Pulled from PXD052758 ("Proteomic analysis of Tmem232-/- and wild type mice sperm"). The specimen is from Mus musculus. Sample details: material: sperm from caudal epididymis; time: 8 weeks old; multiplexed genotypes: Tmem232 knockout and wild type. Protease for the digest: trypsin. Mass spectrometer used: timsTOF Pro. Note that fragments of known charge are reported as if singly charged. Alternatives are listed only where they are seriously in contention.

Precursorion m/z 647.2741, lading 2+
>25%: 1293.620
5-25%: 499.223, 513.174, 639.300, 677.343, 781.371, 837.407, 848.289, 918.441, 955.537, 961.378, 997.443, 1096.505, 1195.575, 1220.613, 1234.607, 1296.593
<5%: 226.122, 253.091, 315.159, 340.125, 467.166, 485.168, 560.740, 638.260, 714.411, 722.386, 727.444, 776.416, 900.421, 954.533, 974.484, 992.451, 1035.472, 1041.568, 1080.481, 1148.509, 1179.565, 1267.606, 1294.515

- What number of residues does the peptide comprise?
  It contains 11 residues.

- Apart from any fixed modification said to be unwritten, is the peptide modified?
  Yes - acetylation on the N-terminus.

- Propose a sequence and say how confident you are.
  [Acetyl]-MDSHYGDIEGK, 99%

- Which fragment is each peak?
  781.371	y7
918.441	y8 +H
560.740	y10++ +DS
513.174	b4
848.289	b7 +YGD
961.378	b8 +I
900.421	y8-H2O
638.260	p-H2O++

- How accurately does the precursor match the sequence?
  Theory gives m/z 647.2744; the error is then -0.5 ppm.

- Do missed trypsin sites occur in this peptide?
  Zero.